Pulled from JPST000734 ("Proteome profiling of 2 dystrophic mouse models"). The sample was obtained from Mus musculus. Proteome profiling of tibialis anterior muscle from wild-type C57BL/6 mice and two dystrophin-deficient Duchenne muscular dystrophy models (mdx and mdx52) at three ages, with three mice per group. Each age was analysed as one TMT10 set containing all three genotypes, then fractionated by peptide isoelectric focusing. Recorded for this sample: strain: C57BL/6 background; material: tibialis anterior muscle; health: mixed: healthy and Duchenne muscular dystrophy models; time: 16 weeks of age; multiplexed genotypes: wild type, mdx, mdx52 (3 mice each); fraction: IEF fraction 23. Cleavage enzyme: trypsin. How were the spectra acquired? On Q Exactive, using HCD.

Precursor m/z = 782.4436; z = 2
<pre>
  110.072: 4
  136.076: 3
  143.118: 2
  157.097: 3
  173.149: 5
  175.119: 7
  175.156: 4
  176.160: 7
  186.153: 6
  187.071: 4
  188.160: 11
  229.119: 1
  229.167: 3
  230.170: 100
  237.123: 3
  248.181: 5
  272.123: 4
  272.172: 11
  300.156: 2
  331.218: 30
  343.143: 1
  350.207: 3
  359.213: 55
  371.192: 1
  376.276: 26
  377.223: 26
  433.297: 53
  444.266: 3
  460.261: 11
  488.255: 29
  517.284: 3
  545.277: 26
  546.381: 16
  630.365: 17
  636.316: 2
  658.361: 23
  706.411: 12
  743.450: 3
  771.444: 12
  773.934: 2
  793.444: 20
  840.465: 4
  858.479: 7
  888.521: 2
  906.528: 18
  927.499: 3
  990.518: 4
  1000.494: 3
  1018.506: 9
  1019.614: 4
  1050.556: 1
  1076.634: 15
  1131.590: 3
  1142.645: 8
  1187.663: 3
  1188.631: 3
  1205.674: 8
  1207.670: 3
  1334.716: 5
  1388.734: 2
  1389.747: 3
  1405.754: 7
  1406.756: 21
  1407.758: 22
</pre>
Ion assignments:
  187.071 internal-EG
  230.170 tag ion
  300.156 internal-EGI
  331.218 a1
  359.213 b1
  376.276 y1
  433.297 y2
  460.261 a2
  488.255 b2
  517.284 a3
  545.277 b3
  546.381 y3
  630.365 a4
  658.361 b4
  706.411 y4
  743.450 a5
  771.444 b5
  773.934 precursor-17(2+)
  793.444 y5
  840.465 b6-18
  858.479 b6
  888.521 y6-18
  906.528 y6
  990.518 a7
  1000.494 b7-18
  1018.506 b7
  1019.614 y7
  1076.634 y8
  1131.590 b8
  1187.663 y9-18
  1205.674 y9
Candidate: [TMT6plex]-EEGILSC[Carbamidomethyl]IGK[TMT6plex]
How sure: secure, 99%
Mods: a TMT 6/10/11-plex tag on the N-terminus, carbamidomethylation on C7 and a TMT 6/10/11-plex tag on K10 | Chemical formula: C62[13C]8H120N14[15N]2O21S | Precursor mass error: -1.1 ppm | Intensity explained: 73% | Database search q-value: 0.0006 | Source protein: Titin (Ttn, A2ASS6) | Protein positions: 34892-34901 | Protein's organism: Mus musculus | Measured neutral mass: 1562.873 Da